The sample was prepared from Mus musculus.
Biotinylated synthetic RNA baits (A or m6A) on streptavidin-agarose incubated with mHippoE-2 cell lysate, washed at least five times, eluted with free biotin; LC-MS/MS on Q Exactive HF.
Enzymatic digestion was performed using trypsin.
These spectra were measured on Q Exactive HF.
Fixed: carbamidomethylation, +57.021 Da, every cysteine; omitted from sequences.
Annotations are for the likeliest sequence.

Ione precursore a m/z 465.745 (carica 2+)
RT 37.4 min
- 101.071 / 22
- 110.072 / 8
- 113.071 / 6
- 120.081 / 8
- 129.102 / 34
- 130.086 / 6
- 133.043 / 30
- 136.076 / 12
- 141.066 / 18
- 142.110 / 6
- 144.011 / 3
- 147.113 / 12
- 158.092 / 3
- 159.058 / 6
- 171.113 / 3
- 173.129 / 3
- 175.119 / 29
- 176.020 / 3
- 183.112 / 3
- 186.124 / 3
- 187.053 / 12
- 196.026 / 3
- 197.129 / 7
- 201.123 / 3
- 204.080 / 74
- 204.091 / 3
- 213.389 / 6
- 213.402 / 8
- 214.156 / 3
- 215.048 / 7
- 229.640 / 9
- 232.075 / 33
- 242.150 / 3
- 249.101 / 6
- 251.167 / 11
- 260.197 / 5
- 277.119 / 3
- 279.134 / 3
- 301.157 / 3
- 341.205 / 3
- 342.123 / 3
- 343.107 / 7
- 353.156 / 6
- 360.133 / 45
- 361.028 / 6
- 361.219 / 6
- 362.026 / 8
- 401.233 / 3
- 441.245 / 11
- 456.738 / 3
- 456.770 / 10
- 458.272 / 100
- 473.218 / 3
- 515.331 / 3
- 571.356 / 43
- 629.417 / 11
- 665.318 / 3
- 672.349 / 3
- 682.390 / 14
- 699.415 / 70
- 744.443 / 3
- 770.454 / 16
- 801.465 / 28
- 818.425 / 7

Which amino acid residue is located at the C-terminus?
Arginine (R).

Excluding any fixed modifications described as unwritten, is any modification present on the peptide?
Modifications to report: none.

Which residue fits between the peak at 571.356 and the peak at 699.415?
Between the peaks lies a gap of 128.059, matching glutamine (Q), for which the residue mass is 128.059.

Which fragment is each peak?
y1 +R = 175.119, y3 +SV = 361.219, y4 +P = 458.272, y4++ = 229.640, y5 +L = 571.356, y6 +Q = 699.415, y7 +A = 770.454, b2 +CA = 232.075, b3 +Q = 360.133, b4 +L = 473.218, y1-NH3 = 158.092, y4-NH3 = 441.245, y6-NH3 = 682.390, y6-H2O++ = 341.205, b3-H2O = 342.123, b3-NH3 = 343.107, a1 = 133.043, a2 = 204.080, precursor-H2O++ = 456.738, int QL-CO = 214.156, int QL = 242.150, Q immonium = 101.071

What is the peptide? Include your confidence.
CAQLPSVR
Confidence in the match: 0.99

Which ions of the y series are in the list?
y1, y3, y4, y5, y6 and y7.